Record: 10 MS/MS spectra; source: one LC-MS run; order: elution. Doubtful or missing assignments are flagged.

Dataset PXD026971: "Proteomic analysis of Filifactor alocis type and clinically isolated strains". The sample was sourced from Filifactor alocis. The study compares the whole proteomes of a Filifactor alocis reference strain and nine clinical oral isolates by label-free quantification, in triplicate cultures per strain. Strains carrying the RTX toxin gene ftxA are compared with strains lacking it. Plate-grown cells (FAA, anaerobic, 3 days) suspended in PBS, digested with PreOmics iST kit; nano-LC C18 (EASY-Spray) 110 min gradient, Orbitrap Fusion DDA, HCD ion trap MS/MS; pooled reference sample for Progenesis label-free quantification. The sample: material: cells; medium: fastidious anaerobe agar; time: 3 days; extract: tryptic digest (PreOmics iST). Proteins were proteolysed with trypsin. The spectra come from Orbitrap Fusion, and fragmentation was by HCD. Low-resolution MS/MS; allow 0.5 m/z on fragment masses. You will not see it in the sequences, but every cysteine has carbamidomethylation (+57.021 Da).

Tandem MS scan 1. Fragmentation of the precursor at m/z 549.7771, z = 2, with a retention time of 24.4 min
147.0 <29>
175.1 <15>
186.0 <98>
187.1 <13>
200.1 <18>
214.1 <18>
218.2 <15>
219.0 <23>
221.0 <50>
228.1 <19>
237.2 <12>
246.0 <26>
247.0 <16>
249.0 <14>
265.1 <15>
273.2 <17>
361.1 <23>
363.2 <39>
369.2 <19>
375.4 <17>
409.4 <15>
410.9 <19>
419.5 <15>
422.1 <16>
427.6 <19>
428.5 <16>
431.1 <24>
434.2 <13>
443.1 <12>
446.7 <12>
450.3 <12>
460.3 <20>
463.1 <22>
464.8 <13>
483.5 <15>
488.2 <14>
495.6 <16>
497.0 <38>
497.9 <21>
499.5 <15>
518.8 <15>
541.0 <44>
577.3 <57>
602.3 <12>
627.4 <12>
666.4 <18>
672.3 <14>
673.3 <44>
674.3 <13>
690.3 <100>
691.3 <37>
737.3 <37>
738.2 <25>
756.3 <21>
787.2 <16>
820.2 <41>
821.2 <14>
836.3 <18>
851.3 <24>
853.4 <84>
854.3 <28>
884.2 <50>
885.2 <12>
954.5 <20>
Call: SGTYLNNTTK (85%)
Calculated monoisotopic mass: 1097.5353 Da
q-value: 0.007
Neutral mass: 1097.540 Da
Annotated peaks: 690.3 y6, 853.4 y7, 577.3 y5, 541.0 precursor-H2O 2+, 691.3 y6 M+1, 147.0 y1, 854.3 y7 M+1, 246.0 b3, 851.3 b8, 463.1 y4, 954.5 y8, 228.1 b3-H2O, 836.3 y7-NH3, 672.3 y6-H2O

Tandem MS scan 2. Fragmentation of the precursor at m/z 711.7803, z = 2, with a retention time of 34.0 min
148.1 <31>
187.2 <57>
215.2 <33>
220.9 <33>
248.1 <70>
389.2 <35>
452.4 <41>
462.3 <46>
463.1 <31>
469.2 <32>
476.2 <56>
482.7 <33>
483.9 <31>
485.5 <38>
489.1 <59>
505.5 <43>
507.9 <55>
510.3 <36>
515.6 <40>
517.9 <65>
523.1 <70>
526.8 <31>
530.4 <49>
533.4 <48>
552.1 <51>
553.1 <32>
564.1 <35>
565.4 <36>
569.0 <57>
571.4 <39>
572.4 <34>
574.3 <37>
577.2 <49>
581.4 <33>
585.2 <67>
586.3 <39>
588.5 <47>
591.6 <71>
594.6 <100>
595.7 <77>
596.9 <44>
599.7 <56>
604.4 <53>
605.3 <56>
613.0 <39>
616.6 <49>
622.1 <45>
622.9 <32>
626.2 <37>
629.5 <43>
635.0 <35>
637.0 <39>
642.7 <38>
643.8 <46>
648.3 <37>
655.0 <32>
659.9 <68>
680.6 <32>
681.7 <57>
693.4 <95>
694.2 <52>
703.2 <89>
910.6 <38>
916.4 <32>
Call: none found
Neutral mass: 1421.546 Da

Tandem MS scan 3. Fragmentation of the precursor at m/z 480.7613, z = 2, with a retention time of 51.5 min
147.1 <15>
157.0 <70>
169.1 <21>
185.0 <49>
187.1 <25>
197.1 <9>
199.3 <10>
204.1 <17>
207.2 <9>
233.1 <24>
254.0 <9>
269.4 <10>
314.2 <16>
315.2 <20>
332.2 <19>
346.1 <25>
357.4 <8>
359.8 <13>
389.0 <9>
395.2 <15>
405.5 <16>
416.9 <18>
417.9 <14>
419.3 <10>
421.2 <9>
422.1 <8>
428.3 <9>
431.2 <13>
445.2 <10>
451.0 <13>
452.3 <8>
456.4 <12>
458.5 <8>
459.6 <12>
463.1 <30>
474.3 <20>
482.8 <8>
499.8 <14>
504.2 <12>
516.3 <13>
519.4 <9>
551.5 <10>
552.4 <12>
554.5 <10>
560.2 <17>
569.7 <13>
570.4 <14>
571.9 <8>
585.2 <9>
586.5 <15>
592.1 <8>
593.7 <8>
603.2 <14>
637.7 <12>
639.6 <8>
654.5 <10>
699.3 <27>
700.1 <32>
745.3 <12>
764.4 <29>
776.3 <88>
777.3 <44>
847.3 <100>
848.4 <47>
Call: LAEEWKGK (65%)
Neutral mass: 959.508 Da
Annotated peaks: 847.3 y7, 776.3 y6, 157.0 a2, 185.0 b2, 848.4 y7 M+1, 777.3 y6 M+1, 187.1 y2-NH3, 315.2 y3-NH3 or y5-H2O 2+, 332.2 y3, 204.1 y2, 314.2 b3, 147.1 y1

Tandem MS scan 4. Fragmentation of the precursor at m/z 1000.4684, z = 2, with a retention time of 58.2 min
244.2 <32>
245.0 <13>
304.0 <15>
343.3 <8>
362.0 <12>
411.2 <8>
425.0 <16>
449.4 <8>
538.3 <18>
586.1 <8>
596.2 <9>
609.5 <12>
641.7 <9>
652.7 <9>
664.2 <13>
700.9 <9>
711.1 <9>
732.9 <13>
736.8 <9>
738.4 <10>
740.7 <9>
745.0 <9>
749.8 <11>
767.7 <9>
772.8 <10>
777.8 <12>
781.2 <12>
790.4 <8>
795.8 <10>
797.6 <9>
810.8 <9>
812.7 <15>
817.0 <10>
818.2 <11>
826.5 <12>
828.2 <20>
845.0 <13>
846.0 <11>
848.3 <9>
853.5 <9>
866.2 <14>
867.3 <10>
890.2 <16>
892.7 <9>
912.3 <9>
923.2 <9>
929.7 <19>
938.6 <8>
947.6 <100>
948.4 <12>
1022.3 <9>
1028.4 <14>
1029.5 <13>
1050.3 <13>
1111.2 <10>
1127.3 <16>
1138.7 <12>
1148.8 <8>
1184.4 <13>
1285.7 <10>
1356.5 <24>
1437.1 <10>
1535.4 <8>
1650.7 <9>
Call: no confident match
Neutral mass: 1998.922 Da

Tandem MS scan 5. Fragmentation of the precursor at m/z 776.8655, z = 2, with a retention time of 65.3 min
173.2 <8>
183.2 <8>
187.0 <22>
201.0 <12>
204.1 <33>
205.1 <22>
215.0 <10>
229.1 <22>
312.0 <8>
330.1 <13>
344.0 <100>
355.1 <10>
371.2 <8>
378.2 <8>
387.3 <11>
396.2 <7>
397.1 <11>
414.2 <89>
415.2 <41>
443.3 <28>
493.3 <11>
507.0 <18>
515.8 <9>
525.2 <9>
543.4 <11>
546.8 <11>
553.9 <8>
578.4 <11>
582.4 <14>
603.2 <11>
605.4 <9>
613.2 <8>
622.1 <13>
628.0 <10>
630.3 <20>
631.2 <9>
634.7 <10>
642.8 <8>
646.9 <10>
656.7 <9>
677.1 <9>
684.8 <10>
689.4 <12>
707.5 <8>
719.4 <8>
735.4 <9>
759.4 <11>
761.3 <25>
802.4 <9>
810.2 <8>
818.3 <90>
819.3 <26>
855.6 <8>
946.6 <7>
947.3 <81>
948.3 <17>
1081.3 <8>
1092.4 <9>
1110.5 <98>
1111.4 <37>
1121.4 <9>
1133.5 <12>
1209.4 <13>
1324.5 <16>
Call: not identified
Neutral mass: 1551.716 Da

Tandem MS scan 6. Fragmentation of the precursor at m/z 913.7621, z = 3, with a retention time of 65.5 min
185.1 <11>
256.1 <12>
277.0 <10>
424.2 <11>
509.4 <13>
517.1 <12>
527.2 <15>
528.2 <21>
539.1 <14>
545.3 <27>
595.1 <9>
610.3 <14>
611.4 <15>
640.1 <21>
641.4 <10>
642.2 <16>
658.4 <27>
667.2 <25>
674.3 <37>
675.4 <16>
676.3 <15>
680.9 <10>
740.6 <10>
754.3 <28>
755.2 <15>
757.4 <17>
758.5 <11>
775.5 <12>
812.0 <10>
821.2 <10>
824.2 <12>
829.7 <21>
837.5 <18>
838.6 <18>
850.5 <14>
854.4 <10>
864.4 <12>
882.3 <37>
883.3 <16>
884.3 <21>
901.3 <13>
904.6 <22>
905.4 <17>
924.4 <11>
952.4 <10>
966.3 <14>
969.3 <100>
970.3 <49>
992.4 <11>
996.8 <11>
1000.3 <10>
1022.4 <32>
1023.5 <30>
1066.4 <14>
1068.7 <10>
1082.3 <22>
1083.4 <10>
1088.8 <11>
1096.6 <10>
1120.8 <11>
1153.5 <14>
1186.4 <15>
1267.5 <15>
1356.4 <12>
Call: TTDNIIVNNGDDTVNAISQSGTSM[Oxidation]QK (90%)
Calculated monoisotopic mass: 2738.2665 Da
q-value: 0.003
Neutral mass: 2738.264 Da
Annotated peaks: 969.3 y9, 970.3 y9 M+1, 882.3 y8, 754.3 y7, 545.3 b5, 658.4 b6, 667.2 y6, 1082.3 y10, 757.4 b7, 883.3 y8 M+1, 1267.5 y12, 527.2 b5-H2O, 755.2 y7 M+1, 1153.5 y11, 992.4 y19 2+, 854.4 b8-NH3, 1083.4 y10 M+1

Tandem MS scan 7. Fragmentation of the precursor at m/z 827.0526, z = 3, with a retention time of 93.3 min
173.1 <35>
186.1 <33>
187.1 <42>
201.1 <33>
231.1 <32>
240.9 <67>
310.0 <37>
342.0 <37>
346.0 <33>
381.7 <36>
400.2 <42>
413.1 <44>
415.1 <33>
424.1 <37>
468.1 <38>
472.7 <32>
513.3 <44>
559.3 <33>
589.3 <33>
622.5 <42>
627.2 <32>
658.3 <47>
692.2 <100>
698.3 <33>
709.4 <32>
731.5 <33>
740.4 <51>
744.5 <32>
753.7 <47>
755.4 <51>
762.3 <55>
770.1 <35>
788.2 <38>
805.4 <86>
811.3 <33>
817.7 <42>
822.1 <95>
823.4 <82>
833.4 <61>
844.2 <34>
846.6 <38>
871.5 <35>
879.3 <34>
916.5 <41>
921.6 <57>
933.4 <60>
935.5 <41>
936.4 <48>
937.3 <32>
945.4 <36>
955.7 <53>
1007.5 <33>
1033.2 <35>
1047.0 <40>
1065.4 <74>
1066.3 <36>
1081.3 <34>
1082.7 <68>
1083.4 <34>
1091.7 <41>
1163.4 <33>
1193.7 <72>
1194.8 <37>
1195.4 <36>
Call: unknown
Neutral mass: 2478.136 Da

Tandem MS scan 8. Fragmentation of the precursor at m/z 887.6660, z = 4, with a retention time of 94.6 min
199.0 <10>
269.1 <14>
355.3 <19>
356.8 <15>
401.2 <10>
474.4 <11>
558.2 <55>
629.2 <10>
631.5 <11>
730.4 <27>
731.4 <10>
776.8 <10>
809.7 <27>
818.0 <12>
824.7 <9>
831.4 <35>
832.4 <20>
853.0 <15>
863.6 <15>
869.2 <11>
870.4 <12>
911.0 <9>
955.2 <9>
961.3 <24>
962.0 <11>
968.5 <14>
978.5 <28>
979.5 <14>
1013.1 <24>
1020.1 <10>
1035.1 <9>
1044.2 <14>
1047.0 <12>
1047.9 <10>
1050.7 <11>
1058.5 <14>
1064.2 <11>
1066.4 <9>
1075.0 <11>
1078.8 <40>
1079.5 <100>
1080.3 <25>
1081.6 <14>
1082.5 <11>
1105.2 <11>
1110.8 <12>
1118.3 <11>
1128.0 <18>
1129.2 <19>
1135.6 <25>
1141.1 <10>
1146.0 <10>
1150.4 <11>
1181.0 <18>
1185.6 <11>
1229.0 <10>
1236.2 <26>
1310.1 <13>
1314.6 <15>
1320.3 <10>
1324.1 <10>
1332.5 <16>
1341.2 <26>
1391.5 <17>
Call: not identified
Neutral mass: 3546.635 Da

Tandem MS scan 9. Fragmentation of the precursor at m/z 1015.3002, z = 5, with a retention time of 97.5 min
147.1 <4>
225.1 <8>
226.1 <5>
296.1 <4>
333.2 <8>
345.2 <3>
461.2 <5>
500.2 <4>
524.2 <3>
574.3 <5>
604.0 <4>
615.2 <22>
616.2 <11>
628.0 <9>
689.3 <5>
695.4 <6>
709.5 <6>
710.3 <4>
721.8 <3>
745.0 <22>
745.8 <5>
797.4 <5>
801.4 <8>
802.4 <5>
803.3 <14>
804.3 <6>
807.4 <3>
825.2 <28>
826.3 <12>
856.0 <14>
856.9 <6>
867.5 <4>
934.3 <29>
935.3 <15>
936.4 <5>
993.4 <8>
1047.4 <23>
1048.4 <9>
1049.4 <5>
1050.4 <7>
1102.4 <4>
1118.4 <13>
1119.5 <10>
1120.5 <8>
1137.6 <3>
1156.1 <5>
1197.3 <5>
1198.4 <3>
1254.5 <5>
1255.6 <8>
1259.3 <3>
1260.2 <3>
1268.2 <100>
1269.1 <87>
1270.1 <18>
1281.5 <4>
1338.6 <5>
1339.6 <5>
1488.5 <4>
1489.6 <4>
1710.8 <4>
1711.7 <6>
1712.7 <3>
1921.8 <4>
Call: none found
Neutral mass: 5071.465 Da

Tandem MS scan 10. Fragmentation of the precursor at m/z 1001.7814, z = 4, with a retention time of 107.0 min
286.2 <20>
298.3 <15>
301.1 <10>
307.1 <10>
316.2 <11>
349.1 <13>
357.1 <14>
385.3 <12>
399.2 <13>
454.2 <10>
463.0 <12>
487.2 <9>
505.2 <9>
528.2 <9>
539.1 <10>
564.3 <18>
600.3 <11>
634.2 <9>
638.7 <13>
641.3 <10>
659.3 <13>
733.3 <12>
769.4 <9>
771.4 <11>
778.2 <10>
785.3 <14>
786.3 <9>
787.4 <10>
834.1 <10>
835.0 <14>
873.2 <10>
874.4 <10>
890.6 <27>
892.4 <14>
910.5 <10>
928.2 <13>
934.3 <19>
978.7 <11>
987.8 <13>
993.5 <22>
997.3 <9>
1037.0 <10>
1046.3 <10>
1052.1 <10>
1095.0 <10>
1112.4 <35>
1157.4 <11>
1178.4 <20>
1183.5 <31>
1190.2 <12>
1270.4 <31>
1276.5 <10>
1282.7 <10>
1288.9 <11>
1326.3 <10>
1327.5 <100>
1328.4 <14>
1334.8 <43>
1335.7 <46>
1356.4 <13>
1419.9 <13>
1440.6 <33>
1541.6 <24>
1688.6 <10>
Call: no reliable match
Neutral mass: 4003.096 Da